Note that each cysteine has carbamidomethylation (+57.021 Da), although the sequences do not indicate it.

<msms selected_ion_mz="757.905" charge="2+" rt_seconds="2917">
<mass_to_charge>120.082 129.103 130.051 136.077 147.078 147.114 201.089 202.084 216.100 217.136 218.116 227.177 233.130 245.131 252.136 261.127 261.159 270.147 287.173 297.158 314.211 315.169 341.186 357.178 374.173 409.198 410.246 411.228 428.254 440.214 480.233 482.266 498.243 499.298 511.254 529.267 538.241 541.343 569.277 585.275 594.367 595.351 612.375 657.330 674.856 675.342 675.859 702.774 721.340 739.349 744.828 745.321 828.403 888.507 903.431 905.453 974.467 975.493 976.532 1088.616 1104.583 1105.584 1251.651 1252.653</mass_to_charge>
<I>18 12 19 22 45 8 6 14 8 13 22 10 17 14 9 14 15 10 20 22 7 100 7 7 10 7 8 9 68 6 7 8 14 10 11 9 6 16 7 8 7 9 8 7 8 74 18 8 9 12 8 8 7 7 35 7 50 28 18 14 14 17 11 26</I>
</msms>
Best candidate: NSLLIAPMPTASTAQ
Reliability: 0.99
Explained intensity: 58%; Bonds covered: 8 of 14; Taxon: Homo sapiens
Peak assignments: 130.05 = y1-NH3+; 147.08 = y1+; 201.09 = y2-NH3+; 202.08 = b2+; 218.12 = y2+; 227.18 = internal-LL; 252.14 = internal-PTA-H2O; 270.15 = internal-PTA; 287.17 = a3+; 297.16 = b3-H2O+; 314.21 = internal-SLL; 315.17 = b3+; 357.18 = internal-PTAS; 410.25 = b4-H2O+; 411.23 = b4-NH3+; 428.25 = b4+; 498.24 = internal-PMPTA; 529.27 = internal-PTASTA; 541.34 = b5+; 585.28 = internal-PMPTAS; 594.37 = b6-H2O+; 595.35 = b6-NH3+; 612.38 = b6+; 657.33 = y7-H2O+; 675.34 = y7+; 903.43 = y9+; 974.47 = y10+

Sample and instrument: The specimen is from Homo sapiens. Fragmentation technique: HCD.